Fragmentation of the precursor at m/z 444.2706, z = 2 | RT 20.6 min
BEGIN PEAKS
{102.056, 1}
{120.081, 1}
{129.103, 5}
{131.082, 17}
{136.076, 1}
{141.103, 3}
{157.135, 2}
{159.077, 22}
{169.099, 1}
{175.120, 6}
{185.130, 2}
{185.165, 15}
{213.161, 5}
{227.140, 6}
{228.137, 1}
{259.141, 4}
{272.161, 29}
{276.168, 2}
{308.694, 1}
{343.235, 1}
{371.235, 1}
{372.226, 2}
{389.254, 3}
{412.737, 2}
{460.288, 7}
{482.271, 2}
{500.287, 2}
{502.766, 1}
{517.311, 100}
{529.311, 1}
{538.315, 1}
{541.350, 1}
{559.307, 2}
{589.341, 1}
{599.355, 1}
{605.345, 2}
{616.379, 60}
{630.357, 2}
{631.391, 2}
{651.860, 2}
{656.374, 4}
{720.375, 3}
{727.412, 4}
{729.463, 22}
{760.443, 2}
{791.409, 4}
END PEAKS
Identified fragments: 131.082 (a2) | 157.135 (int AL-CO) | 159.077 (b2) | 175.120 (y1) | 185.130 (int AL) | 185.165 (int LV-CO) | 213.161 (int LV) | 228.137 (int VGA) | 259.141 (y2-NH3) | 272.161 (b3) | 276.168 (y2) | 308.694 (y6++) | 372.226 (y3-NH3) | 389.254 (y3) | 460.288 (y4) | 500.287 (y5-NH3) | 517.311 (y5) | 599.355 (y6-NH3) | 616.379 (y6) | 729.463 (y7)
Hits:
1. SALVGALTR, very strong, 99%
Mods: none | Formula: C38H70N12O12 | Monoisotopic mass: 886.5236 Da | Share of listed intensity explained: 84% | Cleavages seen: 7 of 8 | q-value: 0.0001 | Source protein: TGS domain-containing protein (SAMN02745219_00131, A0A1M6AFM7) | Position in protein: 93-101 | Order taken from the database: S1-A2

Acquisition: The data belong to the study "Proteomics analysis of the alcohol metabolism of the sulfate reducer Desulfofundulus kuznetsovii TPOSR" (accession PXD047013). Sample origin: Desulfofundulus sp. TPOSR. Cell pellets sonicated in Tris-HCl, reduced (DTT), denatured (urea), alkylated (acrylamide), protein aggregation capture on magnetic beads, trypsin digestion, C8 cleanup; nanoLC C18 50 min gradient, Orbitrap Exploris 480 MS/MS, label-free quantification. Sample details: strain: TPOSR (DSM 110707); genome: GCF_011393055.1; material: cells; treatment: lactate (20 mM) as electron donor; time: mid-exponential phase. Proteolysis was carried out with trypsin. Mass spectrometer: Orbitrap Exploris 480. Fragmentation method: HCD.